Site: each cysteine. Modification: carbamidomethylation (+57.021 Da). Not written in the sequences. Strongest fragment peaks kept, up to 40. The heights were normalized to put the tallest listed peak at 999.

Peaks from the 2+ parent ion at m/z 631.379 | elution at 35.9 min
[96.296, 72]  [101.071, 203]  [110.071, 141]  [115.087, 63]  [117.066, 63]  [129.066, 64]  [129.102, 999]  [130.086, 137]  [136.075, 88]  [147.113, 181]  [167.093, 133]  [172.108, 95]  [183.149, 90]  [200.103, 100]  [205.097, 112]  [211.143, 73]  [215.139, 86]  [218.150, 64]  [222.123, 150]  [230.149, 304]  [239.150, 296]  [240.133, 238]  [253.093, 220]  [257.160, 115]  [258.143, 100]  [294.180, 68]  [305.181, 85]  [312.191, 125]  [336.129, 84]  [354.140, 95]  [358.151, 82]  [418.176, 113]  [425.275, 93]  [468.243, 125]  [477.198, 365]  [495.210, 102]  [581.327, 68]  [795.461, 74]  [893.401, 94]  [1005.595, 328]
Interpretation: KQPLTLLYSAK
ID confidence: near certain, 99%
Elemental formula: C59H100N14O16
Monoisotopic mass: 1260.7442 Da
Intensity explained: 54%
Bonds covered: 7 of 10
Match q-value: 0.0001
Protein: Uncharacterized protein YeaO (yeaO, P76243)
Position in protein: 88-98
Neutral mass: 1260.743 Da
Interpreted peaks:
imm Q 101.07
y(1)-H2O+ 129.10
y(1)-NH3+ 130.09
imm Y 136.08
y(1)+ 147.11
y(2)+ 218.15
b(2)-H2O+ 239.15
b(2)-NH3+ 240.13
b(2)+ 257.16
internal PLT-H2O 294.18
y(3)+ 305.18
internal PLT 312.19
internal PLTL 425.28
y(4)+ 468.24
y(5)+ 581.33
y(7)+ 795.46
y(9)+ 1005.60

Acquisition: The specimen is from Escherichia coli. Proteolysis was carried out with trypsin. These are HCD spectra acquired on Q Exactive.